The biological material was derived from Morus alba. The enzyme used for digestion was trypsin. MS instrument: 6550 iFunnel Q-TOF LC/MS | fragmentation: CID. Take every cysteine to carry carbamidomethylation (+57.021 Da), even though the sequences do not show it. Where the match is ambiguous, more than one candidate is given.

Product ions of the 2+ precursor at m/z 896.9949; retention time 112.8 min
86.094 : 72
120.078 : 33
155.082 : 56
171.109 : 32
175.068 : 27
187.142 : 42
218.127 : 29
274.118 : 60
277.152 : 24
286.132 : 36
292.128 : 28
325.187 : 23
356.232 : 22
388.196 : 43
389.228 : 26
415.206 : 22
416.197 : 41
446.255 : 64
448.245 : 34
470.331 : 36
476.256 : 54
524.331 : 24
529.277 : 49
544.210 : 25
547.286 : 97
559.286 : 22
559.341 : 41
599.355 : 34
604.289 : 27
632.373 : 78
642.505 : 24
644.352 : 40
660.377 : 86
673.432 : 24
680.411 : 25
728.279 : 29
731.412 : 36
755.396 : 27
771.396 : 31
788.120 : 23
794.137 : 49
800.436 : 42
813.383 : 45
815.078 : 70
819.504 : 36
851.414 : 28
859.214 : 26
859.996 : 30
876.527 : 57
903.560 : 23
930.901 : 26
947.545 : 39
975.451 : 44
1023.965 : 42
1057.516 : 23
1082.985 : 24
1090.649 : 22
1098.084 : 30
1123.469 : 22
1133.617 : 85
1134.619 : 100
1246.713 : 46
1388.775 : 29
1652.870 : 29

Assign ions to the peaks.
mz,ion
446.255,y4
559.341,y5
819.504,y7
876.527,y8
947.545,y9
1133.617,y11
1246.713,y12
1388.775,y14
292.128,b3
476.256,b5
547.286,b6
660.377,b7
274.118,b3-18
529.277,b6-18
632.373,a7
86.094,imm. L/I
120.078,imm. F
1134.619,y11 iso1

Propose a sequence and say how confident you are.
GSFLAALGEAGFLIGLEK, 99%

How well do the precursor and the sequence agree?
m/z calculated: 896.9958. Resulting error: -1.0 ppm.

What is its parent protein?
non-reducing end alpha-L-arabinofuranosidase (L484_027934, W9SI03, Morus notabilis), residues 440 to 457.

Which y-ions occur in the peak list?
y4, y5, y7, y8, y9, y11, y12 and y14.

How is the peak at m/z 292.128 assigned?
Ion b3 is the peak at m/z 292.128: the first 3 residues (GSF), charge 1+.